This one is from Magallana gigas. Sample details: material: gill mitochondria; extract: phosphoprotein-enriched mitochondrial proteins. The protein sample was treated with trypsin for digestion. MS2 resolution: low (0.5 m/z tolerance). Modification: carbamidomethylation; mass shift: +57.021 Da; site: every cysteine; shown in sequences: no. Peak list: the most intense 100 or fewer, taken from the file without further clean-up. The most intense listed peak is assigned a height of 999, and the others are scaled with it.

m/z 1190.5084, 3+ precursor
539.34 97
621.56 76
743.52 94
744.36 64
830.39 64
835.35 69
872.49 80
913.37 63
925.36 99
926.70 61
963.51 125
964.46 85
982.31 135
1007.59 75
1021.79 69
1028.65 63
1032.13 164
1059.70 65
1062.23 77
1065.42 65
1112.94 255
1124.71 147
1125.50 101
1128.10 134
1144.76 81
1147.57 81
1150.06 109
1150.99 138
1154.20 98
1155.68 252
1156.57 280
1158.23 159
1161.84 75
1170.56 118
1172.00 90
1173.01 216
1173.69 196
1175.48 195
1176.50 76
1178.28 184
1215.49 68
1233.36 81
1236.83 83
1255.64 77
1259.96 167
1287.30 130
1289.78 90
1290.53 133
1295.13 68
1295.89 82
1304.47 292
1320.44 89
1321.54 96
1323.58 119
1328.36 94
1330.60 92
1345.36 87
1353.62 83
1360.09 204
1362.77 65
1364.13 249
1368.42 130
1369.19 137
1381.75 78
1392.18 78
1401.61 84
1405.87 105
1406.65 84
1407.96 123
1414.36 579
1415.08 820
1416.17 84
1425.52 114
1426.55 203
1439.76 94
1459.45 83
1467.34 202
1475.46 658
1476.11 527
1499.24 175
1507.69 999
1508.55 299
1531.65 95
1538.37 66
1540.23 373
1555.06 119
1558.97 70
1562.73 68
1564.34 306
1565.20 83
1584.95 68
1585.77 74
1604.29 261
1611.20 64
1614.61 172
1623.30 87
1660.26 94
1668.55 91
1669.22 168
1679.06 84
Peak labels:
- y7, 835.35
- y8 +Q, 963.51
- y18²⁺, 1032.13
- y23²⁺, 1320.44
- y25²⁺ +TS, 1414.36
- y28²⁺ +TLW, 1614.61
- b6, 743.52
- b11, 1321.54
- b18²⁺, 1062.23
- b24²⁺, 1368.42
- b25²⁺ +D, 1425.52
- b26²⁺ +V, 1475.46
- b29²⁺ +EQE, 1668.55
- y14-H2O, 1585.77
- b5-H2O, 539.34
- b8-H2O, 913.37
- b10-H2O, 1175.48
- b23-H2O²⁺, 1295.13
- b23²⁺ or b11-NH3, 1304.47
- y8 isotope, 964.46
Possible peptides:
  DNLTLWTSDM[Oxidation]QGEDSEQRGGEQLQDVEQEES [90%]
PTMs: oxidation on M10
Backbone bonds with an ion: 11 of 30
Observed mass: 3568.503 Da
Residues the ladder does not order: D1-L3, T4-W6, T7-S8, D9-Q11, G12-E13, D14-R18, G19-L23, E27-E29, E30-S31